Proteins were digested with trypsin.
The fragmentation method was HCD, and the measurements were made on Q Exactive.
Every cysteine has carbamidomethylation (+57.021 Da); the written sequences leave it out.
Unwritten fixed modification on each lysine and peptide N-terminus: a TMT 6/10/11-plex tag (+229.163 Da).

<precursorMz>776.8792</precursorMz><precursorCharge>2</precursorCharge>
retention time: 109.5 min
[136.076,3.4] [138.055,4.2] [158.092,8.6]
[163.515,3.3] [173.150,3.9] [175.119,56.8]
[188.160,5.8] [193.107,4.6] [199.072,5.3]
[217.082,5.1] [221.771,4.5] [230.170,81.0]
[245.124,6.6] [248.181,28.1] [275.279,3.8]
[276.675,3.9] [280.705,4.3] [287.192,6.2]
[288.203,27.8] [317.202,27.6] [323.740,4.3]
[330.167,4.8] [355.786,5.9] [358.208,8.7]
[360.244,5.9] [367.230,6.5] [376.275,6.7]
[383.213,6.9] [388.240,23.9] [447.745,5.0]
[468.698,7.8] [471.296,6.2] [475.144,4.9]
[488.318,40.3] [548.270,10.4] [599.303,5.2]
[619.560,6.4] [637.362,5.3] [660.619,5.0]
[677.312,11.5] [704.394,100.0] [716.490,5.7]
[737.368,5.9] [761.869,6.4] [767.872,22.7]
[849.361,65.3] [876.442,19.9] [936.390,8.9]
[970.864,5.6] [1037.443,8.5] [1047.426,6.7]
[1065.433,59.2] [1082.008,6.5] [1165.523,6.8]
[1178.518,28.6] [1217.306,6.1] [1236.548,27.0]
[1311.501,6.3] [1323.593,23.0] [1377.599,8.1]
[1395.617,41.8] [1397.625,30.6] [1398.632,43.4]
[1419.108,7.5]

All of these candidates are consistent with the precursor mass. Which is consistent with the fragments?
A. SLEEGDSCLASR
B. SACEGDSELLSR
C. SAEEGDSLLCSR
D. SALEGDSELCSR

B, peptide SACEGDSELLSR.

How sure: 0.99
Explained peaks: 158.092 (y1-NH3); 175.119 (y1); 199.072 (int(SE-H2O)); 217.082 (int(SE)); 230.170 (whole tag); 245.124 (y2-NH3); 317.202 (b1); 330.167 (int(SEL)); 358.208 (y3-NH3); 360.244 (a2); 388.240 (b2); 471.296 (y4-NH3); 488.318 (y4); 548.270 (b3); 677.312 (b4); 704.394 (y6); 767.872 (precursor-H2O++); 849.361 (b6); 876.442 (y8); 936.390 (b7); 1037.443 (a8); 1047.426 (b8-H2O); 1065.433 (b8); 1165.523 (y10); 1178.518 (b9); 1236.548 (y11)